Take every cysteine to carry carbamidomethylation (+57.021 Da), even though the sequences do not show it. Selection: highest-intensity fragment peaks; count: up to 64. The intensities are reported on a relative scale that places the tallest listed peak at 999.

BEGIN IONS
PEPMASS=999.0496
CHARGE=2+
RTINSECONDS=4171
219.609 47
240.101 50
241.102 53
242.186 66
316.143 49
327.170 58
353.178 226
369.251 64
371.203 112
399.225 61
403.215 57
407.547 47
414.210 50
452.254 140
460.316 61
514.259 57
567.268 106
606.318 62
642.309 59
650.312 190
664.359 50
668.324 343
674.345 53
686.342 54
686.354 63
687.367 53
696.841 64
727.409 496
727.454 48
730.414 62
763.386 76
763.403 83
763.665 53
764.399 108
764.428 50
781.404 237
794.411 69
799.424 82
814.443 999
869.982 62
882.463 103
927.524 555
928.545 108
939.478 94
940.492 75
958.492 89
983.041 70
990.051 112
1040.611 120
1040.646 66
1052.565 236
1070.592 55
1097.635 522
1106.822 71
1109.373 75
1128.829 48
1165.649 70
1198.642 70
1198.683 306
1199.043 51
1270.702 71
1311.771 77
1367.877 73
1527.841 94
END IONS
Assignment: not identified
Measured neutral mass: 1996.085 Da

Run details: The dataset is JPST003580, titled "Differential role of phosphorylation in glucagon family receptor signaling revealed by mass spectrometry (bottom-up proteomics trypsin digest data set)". The sample originates from Homo sapiens. The proteins were cleaved with trypsin.